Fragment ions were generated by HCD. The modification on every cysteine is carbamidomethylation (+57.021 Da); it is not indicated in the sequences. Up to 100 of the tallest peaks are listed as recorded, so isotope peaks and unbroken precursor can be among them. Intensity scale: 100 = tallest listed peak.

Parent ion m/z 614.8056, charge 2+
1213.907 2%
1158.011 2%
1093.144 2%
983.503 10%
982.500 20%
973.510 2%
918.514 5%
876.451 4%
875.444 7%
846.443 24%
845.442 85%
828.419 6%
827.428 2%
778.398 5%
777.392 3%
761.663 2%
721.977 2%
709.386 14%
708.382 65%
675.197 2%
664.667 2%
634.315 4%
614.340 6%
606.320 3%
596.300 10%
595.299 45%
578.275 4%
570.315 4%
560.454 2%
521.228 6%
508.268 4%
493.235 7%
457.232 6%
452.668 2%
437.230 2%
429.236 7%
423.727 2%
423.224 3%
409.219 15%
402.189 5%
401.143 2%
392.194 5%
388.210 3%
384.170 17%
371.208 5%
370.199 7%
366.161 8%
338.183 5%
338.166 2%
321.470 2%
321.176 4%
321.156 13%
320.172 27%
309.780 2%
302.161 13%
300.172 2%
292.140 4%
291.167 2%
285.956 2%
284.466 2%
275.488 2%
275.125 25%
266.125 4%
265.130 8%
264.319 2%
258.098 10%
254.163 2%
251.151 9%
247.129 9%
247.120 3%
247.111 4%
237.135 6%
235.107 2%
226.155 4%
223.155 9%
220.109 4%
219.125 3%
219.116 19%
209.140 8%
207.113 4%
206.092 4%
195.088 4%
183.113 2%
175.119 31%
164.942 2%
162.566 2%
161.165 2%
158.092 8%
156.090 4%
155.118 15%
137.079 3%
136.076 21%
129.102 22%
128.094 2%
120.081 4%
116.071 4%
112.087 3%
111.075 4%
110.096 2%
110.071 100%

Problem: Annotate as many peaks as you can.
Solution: 175.119 [y1 +R] | 338.183 [y2 +Y] | 409.219 [y3 +A] | 595.299 [y4 +W] | 708.382 [y5 +L] | 845.442 [y6 +H] | 423.224 [y6^2] | 982.500 [y7 +H] | 247.111 [b2 +M(+15.99)V] | 384.170 [b3 +H] | 521.228 [b4 +H] | 634.315 [b5 +L] | 158.092 [y1-NH3] | 320.172 [y2-H2O] | 321.156 [y2-NH3] | 392.194 [y3-NH3] | 578.275 [y4-NH3] | 828.419 [y6-NH3] | 183.113 [b2-CH4SO] | 366.161 [b3-H2O] | 457.232 [b4-CH4SO] | 570.315 [b5-CH4SO] | 827.428 [b7-CH4SO] | 219.116 [a2] | 493.235 [a4] | 606.320 [a5] | 207.113 [AY-CO internal] | 209.140 [VH-CO internal] | 223.155 [HL-CO internal] | 235.107 [AY internal] | 237.135 [VH internal] | 247.129 [HH-CO internal] | 251.151 [HL internal] | 275.125 [HH internal] | 300.172 [LW internal] | 371.208 [LWA internal] | 388.210 [HHL internal] | 437.230 [HLW internal] | 508.268 [HLWA internal] | 110.071 [immonium H] | 112.087 [immonium R-NH3] | 136.076 [immonium Y] | 111.075 [immonium H+i] | 137.079 [immonium Y+i] | 321.176 [y2-H2O+i] | 423.727 [y6^2+i] | 596.300 [y4+i] | 709.386 [y5+i] | 846.443 [y6+i] | 983.503 [y7+i]

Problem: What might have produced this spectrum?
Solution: M(+15.99)VHHLWAYR (confidence 99%)

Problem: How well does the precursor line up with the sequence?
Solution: The m/z calculates to 614.8058, so the error is -0.4 ppm.

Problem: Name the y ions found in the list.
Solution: y1, y2, y3, y4, y5, y6 and y7.

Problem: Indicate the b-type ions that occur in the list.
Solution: b2, b3, b4 and b5.

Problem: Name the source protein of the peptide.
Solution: Protein NipSnap homolog 2 (NIPSNAP2, O75323), residues 232 to 240.